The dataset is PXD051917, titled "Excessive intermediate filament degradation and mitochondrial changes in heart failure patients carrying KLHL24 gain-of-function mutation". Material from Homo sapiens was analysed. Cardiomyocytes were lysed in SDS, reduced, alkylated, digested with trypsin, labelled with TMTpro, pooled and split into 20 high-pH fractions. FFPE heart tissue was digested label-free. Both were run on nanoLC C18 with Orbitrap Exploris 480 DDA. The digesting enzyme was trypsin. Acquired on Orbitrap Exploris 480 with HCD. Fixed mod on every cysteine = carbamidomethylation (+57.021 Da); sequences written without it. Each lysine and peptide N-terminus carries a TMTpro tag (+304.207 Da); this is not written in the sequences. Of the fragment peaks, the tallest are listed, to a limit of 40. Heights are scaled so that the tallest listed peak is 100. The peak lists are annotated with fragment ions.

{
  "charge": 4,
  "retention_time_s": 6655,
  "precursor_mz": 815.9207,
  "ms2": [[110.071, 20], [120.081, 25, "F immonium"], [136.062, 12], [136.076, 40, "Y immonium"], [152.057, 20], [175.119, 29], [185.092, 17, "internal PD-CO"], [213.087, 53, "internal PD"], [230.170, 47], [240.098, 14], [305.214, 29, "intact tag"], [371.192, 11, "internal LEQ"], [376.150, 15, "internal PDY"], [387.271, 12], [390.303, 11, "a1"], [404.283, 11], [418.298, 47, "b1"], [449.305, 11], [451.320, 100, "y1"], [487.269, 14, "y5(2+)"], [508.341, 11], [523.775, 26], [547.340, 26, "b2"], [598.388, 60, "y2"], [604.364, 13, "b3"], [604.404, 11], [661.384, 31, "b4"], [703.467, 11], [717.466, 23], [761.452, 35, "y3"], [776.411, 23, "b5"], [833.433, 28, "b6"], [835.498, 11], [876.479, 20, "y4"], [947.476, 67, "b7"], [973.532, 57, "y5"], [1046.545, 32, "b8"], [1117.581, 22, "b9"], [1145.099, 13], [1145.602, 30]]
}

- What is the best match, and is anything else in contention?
  IEGGN[Deamidated]GNVATQQNSLEQLEPDYFK
Match probability: 99%

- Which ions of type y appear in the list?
  y1, y2, y3, y4 and y5.

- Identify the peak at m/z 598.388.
  The peak at m/z 598.388 is the ion y2, which here means the last 2 residues (FK), charge 1+.

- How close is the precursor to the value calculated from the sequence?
  Error in ppm: +1.3 (calculated m/z 815.9196).